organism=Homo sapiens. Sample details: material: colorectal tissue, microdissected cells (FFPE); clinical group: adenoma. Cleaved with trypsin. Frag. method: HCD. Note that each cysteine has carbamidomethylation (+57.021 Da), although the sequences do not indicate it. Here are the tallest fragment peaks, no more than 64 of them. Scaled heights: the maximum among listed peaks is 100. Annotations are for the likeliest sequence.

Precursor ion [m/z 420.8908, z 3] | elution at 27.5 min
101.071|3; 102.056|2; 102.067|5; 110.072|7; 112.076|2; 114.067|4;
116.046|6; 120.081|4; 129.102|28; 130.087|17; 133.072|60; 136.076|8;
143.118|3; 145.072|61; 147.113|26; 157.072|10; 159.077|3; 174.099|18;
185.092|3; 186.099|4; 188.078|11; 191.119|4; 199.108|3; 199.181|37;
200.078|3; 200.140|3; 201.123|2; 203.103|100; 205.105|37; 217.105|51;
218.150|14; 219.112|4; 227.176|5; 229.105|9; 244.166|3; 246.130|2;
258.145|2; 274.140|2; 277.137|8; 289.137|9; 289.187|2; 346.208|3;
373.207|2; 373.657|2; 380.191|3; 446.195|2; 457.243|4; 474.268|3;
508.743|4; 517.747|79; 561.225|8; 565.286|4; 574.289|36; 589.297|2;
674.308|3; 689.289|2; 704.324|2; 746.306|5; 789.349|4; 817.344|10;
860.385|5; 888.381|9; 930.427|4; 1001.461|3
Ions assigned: 101.071 imm Q, 129.102 y1-H2O, 130.087 y1-NH3, 147.113 y1, 199.181 a2, 200.140 y2-H2O, 201.123 y2-NH3, 218.150 y2, 227.176 b2, 289.187 y3, 346.208 y4, 457.243 y5-NH3, 474.268 y5, 508.743 y10-H2O++, 517.747 y10++, 565.286 y11-H2O++, 574.289 y11++, 589.297 y6, 704.324 y7, 930.427 y9-NH3
Top candidate: IISSRDDQGAAK
Confidence in the match: 0.99
Modified residues: none
Chemical formula: C51H89N17O20
Theoretical neutral mass: 1259.6470 Da
Cleavages seen: 9 of 11
Neutral mass: 1259.651 Da
Order not fixed by the main ion series: S3-R5